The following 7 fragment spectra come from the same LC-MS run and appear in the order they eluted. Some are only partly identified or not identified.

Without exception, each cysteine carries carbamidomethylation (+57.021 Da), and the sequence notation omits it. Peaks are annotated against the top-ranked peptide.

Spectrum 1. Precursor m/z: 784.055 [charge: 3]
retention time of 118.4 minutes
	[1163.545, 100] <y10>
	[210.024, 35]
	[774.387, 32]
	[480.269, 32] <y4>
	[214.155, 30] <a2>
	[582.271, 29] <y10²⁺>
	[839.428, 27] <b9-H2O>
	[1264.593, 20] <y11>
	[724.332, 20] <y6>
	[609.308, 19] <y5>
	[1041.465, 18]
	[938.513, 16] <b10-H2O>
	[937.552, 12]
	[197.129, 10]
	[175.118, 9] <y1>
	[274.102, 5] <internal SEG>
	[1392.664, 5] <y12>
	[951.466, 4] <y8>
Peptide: QLSEGASLAVQTPDNLDEPAHR picked at isotope +2
Chance of being right: 0.85
Calculated mass: 2347.1404 Da

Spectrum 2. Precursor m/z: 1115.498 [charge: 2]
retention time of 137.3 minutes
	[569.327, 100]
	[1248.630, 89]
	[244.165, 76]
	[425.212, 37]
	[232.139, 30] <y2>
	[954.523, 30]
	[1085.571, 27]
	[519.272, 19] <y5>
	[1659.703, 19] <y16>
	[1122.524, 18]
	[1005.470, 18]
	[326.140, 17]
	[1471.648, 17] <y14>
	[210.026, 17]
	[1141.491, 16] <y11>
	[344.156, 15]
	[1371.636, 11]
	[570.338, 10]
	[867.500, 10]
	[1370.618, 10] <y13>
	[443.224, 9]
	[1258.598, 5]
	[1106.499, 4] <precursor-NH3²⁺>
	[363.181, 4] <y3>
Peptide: ALQQEGMTTQSFDSADGVMGR picked at isotope +1
Chance of being right: 0.90
Calculated mass: 2227.9838 Da

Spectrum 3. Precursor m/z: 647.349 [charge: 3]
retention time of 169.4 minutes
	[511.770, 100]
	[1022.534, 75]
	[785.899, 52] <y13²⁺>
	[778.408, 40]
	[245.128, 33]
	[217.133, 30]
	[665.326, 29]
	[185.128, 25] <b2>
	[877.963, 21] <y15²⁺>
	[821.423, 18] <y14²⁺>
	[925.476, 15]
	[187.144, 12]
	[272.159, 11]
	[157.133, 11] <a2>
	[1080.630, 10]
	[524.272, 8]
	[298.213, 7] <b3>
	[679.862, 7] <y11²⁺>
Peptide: LALAPDFSDRVISHLER picked at isotope +1
Chance of being right: 0.90
Calculated mass: 1938.0323 Da

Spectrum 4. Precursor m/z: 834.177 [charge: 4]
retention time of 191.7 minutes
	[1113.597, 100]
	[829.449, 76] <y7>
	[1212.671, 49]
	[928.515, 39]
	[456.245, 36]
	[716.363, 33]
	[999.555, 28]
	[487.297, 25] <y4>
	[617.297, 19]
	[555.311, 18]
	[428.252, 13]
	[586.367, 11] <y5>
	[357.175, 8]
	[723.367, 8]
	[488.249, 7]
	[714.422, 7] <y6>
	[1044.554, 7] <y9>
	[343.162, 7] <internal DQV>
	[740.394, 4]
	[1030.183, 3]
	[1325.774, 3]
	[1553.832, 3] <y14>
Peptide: NIQFYVHCIGNFTGKPELGISQDQVALQR picked at isotope +1
Chance of being right: 0.35
Other contenders: N(+0.98)IQFYVHCIGNFTGKPELGISQDQVALQR, probability 0.20

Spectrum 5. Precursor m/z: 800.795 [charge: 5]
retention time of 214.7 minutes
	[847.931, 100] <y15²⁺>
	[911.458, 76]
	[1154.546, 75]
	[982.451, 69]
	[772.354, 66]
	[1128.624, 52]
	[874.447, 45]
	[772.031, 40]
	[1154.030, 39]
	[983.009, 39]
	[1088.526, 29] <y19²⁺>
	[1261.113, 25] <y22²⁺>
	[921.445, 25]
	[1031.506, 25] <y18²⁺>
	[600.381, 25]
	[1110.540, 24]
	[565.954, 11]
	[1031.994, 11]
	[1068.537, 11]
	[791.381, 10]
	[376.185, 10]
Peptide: FIWGTFADANGSPITIMNGYFPQGESRDHPTKFPAK picked at isotope +2
Chance of being right: 0.45
Other contenders: FIWGTFADAN(+0.98)GSPITIMNGYFPQGESRDHPTKFPAK picked at isotope +1, probability 0.05

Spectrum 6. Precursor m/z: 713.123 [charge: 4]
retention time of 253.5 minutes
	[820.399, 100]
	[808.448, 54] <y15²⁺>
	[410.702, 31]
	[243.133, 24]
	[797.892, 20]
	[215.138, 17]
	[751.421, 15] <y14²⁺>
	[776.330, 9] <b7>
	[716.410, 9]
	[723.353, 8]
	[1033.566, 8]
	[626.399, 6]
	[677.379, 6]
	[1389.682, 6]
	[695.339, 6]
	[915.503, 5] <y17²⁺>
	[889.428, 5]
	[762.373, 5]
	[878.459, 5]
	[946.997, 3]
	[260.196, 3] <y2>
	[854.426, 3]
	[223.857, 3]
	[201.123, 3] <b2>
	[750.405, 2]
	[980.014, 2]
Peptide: ISESCAQIETLNASTDEIGKILDVIK picked at isotope +2
Chance of being right: 0.60

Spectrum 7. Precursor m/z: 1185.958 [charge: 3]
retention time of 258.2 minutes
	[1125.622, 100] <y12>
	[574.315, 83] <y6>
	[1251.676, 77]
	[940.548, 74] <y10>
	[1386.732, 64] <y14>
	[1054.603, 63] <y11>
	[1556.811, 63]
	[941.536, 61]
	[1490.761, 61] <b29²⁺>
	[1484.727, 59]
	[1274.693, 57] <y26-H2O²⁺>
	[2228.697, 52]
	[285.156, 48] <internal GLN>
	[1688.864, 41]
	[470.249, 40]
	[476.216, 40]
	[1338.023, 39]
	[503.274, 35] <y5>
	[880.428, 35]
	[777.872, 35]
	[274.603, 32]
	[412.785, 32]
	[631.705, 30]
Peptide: LGLN(+0.98)GMLCKQPASLPVSVMGLNFANPVGLAAGLDK picked at isotope +2
Chance of being right: 0.50

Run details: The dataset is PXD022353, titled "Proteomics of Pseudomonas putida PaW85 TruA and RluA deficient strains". The sample was taken from Pseudomonas putida KT2440. Recorded for this sample: strain: PaW85 (KT2440 isogenic); material: whole cells; genotype: truA deletion; medium: M9 glucose + casamino acids; time: mid-log phase. Enzyme used for proteolysis: trypsin. Mass spectrometer used: LTQ Orbitrap XL.